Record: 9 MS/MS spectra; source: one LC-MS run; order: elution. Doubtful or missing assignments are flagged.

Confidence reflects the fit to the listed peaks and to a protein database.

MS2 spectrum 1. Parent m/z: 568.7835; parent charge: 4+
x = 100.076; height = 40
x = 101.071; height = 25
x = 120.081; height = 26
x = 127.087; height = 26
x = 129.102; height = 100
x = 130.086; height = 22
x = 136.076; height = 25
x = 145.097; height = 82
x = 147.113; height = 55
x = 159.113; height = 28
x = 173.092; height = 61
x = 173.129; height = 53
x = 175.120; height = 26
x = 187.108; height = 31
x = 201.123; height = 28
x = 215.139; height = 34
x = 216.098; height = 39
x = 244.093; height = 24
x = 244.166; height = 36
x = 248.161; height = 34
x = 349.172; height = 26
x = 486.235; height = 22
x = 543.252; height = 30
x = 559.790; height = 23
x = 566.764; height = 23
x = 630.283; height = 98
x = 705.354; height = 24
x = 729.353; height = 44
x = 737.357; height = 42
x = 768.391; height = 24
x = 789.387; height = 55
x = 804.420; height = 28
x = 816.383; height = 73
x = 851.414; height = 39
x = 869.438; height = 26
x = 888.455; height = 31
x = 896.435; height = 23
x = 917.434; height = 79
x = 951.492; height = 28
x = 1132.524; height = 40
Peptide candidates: {"ASGDEKGPALTVSQTTVSGHSDK": "fairly confident"}
Chemical formula: C93H154N28O38
Precursor mass error: +3.1 ppm
Matched intensity: 31%
Neutral mass: 2271.105 Da
Residues whose order the peaks leave open: A1-S2, D4-T16, S21-D22
What each peak is: 147.113 y1, 349.172 y3, 486.235 y4, 543.252 y5, 630.283 y6, 729.353 y7, 705.354 y21^3, 216.098 b3, 129.102 y1-H2O, 130.086 y1-NH3, 101.071 immonium Q

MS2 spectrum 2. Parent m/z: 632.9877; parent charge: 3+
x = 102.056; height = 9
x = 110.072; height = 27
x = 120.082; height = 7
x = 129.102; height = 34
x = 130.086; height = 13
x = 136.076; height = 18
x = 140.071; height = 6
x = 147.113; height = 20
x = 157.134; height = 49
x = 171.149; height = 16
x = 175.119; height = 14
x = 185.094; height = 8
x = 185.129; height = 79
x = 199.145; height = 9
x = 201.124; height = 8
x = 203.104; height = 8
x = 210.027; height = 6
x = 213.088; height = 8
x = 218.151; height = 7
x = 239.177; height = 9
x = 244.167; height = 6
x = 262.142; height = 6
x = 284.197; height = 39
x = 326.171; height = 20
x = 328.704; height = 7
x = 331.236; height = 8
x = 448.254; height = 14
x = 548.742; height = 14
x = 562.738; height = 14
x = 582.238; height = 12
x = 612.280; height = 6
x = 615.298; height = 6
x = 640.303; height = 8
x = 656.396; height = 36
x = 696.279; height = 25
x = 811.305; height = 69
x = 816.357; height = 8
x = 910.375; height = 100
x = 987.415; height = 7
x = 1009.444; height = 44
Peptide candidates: {"ETEELHHEHVPLDLAK": "fairly confident"}
Chemical formula: C83H129N23O28
Precursor mass error: +1.9 ppm
Matched intensity: 29%
Neutral mass: 1895.941 Da
Residues whose order the peaks leave open: E1-V10, P11-D13
What each peak is: 147.113 y1, 218.151 y2, 331.236 y3, 656.396 y6, 328.704 y6^2, 129.102 y1-H2O, 130.086 y1-NH3, 201.124 y2-NH3, 213.088 b2-H2O, 987.415 b8-H2O, 562.738 b9-H2O^2, 612.280 b10-H2O^2, 102.056 a1, 203.104 a2, 326.171 PLD internal, 110.072 immonium H

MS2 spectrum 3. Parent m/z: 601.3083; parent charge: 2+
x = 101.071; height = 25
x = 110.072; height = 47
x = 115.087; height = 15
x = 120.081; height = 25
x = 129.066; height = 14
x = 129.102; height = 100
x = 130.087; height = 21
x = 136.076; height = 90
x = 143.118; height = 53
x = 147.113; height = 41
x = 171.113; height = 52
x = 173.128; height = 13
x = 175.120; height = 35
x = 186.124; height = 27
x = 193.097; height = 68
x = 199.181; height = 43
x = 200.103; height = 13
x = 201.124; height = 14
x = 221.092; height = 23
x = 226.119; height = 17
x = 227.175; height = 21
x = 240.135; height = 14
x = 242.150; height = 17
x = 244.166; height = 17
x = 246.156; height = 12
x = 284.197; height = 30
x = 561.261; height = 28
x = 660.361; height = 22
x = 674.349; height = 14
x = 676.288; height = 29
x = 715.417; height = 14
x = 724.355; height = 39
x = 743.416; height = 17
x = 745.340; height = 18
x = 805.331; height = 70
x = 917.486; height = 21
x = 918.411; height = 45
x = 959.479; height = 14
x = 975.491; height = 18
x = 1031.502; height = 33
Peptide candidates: {"AVLIEDEGEAR": "confident"}
Chemical formula: C50H84N14O20
Precursor mass error: +2.8 ppm
Matched intensity: 31%
Neutral mass: 1200.602 Da
Residues whose order the peaks leave open: A1-V2, E7-E9
What each peak is: 175.120 y1, 246.156 y2, 561.261 y5, 676.288 y6, 805.331 y7, 918.411 y8, 1031.502 y9, 171.113 b2, 284.197 b3, 143.118 a2

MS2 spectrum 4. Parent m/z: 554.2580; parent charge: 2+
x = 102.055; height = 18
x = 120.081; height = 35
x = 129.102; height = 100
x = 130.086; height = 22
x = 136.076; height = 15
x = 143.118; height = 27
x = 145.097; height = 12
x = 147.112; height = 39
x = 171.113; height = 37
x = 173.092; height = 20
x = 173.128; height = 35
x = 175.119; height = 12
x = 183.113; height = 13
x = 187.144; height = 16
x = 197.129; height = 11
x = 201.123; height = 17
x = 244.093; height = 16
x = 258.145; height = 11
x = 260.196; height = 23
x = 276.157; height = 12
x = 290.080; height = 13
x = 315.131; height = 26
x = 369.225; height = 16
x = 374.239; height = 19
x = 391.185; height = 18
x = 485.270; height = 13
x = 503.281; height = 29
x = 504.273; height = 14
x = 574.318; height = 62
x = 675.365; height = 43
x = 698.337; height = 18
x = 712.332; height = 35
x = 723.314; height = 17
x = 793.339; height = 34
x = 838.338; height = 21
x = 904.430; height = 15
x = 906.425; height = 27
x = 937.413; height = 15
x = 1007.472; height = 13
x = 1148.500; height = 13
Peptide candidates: {"VAVDAMMENK": "leaning", "VAVDAMMNEK": "doubtful"}
Neutral mass: 1106.501 Da
What each peak is (first sequence): 147.112 y1, 723.314 y6, 838.338 y7, 937.413 y8, 171.113 b2, 129.102 y1-H2O, 130.086 y1-NH3, 143.118 a2, 102.055 immonium E

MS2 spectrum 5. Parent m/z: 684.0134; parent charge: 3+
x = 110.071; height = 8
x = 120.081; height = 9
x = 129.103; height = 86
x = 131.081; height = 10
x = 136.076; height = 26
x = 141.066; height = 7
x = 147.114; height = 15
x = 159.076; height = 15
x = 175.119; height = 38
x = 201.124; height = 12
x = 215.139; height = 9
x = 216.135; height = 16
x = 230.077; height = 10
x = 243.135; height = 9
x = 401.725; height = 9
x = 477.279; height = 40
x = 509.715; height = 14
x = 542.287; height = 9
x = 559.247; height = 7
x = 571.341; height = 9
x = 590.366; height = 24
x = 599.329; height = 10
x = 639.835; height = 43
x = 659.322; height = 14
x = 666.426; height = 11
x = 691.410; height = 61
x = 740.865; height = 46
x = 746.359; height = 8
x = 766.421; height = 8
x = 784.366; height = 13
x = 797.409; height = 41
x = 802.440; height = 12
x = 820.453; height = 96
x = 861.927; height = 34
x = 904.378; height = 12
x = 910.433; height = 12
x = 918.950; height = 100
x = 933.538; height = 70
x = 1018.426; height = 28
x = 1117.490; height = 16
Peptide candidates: {"GTNDMKEQNVLETLSSKR": "confident"}
Chemical formula: C83H144N26O32S
Precursor mass error: +1.1 ppm
Matched intensity: 51%
Neutral mass: 2049.018 Da
Residues whose order the peaks leave open: G1-T2, N3-M5, K6-Q8, S15-K17
What each peak is: 175.119 y1, 477.279 y4, 590.366 y5, 691.410 y6, 820.453 y7, 933.538 y8, 766.421 y13^2, 159.076 b2, 904.378 b8, 1018.426 b9, 509.715 b9^2, 1117.490 b10, 559.247 b10^2, 802.440 y7-H2O, 401.725 y7-H2O^2, 141.066 b2-H2O, 131.081 a2, 201.124 LS internal, 215.139 TL internal, 216.135 SK internal, 230.077 ND internal, 243.135 LE internal

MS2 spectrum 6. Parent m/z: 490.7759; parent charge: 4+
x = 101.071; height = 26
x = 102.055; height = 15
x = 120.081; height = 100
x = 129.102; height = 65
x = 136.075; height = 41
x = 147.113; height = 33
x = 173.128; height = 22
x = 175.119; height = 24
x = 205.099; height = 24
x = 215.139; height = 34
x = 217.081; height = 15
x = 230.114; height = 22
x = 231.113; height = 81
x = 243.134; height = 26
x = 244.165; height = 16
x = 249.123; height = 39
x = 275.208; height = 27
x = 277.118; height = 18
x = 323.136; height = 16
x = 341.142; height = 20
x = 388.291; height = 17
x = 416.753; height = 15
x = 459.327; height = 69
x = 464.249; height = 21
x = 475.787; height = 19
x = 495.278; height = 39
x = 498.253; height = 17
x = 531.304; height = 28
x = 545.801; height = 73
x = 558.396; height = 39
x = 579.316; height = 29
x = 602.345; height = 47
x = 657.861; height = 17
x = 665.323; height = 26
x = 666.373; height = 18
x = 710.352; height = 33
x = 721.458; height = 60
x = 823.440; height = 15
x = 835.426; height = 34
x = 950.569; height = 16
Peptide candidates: {"VSELSIQITSITNDKRR": "fairly confident"}
Chemical formula: C82H146N26O29
Precursor mass error: -0.2 ppm
Matched intensity: 21%
Neutral mass: 1959.074 Da
Residues whose order the peaks leave open: V1-I6, S10-R16
What each peak is: 175.119 y1, 495.278 y8^2, 545.801 y9^2, 602.345 y10^2, 666.373 y11^2, 657.861 y11-NH3^2, 498.253 b5-H2O, 101.071 immonium Q, 102.055 immonium E
Probably mixed in: EFIETQYVALKK (3+), giving 147.113 y1, 275.208 y2, 277.118 b2, 388.291 y3, 459.327 y4, 558.396 y5, 721.458 y6, 950.569 y8

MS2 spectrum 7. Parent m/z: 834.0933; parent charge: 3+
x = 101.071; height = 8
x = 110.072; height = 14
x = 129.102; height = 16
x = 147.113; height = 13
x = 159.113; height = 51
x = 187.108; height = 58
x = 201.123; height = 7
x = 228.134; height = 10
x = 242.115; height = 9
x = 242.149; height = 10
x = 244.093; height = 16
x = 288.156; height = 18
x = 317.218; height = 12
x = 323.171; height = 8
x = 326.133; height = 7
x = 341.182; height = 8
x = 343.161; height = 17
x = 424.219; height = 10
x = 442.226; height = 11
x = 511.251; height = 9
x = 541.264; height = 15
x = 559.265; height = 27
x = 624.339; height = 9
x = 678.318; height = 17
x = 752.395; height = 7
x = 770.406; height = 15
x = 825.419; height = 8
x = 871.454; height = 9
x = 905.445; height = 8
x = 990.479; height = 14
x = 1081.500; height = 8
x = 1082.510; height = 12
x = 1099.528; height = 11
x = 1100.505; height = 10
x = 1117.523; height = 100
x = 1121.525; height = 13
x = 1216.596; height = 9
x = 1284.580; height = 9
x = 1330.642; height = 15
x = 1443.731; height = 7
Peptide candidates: {"SVTPGSVTSIQINVPDNLHSGSYK": "fairly confident"}
Chemical formula: C108H174N30O38
Precursor mass error: -1.0 ppm
Matched intensity: 74%
Neutral mass: 2499.258 Da
Residues whose order the peaks leave open: S1-V2, P4-G5, S6-Q11, P15-D16, N17-L18, S20-Y23
What each peak is: 147.113 y1, 541.264 y5, 678.318 y6, 905.445 y8, 1117.523 y10, 559.265 y10^2, 1216.596 y11, 1330.642 y12, 1443.731 y13, 187.108 b2, 288.156 b3, 442.226 b5, 129.102 y1-H2O, 1099.528 y10-H2O, 1100.505 y10-NH3, 424.219 b5-H2O, 511.251 b6-H2O, 159.113 a2, 201.123 VT internal, 228.134 IN internal, 242.115 PGS internal, 242.149 IQ internal, 341.182 PGSV internal, 101.071 immonium Q, 110.072 immonium H
Probably mixed in: QDVMTGIDSMHYMGGGTNTADGLK (3+), giving 244.093 b2, 317.218 y3, 343.161 b3, 990.479 y11, 1121.525 y12, 1284.580 y13

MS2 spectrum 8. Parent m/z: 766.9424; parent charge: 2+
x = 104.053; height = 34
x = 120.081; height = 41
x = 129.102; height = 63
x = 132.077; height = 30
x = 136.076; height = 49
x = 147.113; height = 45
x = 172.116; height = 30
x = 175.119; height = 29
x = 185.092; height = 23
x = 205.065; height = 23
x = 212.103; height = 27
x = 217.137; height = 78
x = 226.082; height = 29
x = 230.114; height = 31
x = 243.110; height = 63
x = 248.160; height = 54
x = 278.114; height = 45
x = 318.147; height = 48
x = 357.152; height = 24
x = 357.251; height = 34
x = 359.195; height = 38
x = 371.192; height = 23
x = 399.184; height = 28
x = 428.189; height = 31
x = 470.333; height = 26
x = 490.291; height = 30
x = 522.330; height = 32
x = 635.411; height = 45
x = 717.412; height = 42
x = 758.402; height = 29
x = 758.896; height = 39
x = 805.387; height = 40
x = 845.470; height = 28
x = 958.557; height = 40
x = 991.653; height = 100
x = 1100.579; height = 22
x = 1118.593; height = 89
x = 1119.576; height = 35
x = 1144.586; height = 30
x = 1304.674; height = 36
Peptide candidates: {"NQNANPPTLILPLK": "confident"}
Chemical formula: C69H117N19O20
Precursor mass error: -1.3 ppm
Matched intensity: 31%
Neutral mass: 1531.870 Da
Residues whose order the peaks leave open: N1-Q2, P6-I10, P12-L13
What each peak is: 147.113 y1, 357.251 y3, 470.333 y4, 991.653 y9, 243.110 b2, 357.152 b3, 428.189 b4, 129.102 y1-H2O, 226.082 b2-NH3, 522.330 PPTLI internal, 635.411 PPTLIL internal

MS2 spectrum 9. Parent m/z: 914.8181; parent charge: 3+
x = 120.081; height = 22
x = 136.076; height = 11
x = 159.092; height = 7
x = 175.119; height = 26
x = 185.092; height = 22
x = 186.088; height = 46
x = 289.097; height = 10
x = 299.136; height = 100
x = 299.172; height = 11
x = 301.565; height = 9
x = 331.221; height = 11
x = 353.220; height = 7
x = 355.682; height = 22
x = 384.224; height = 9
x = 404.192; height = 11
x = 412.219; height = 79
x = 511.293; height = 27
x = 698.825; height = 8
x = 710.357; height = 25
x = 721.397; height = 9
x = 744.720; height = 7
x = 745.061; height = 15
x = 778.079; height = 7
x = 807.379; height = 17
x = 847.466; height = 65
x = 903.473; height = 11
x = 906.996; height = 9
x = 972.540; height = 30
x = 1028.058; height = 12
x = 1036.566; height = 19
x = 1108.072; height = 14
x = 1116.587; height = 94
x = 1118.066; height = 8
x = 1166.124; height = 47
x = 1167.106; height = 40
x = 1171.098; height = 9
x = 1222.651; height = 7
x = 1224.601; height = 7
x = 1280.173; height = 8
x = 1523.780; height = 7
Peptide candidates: {"[+42.0106]-AANLVC[+57.0215]QIHPVVLFTIVDSYERR": "fairly confident"}
Chemical formula: C123H196N34O35S
Precursor mass error: +0.1 ppm
Matched intensity: 82%
Neutral mass: 2741.432 Da
Residues whose order the peaks leave open: A1-A2, I8-H9, P10-D18, S19-E21
What each peak is: 175.119 y1, 331.221 y2, 710.357 y5, 355.682 y5^2, 847.466 y14^2, 972.540 y16^2, 1036.566 y17^2, 1116.587 y18^2, 1166.124 y19^2, 1222.651 y20^2, 185.092 b2, 299.136 b3, 412.219 b4, 511.293 b5, 807.379 y6-H2O, 404.192 y6-H2O^2, 906.996 y15-H2O^2, 1028.058 y17-NH3^2, 1108.072 y18-NH3^2, 384.224 a4, 186.088 AN internal, 289.097 C[+57.0215]Q internal, 299.172 ANL internal, 120.081 immonium F, 136.076 immonium Y

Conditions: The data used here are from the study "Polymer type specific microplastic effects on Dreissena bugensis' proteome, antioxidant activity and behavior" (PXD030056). The sample was obtained from Dreissena rostriformis bugensis. Conditions of this sample: material: digestive gland. Protein cleavage by trypsin. Instrument = Q Exactive HF-X.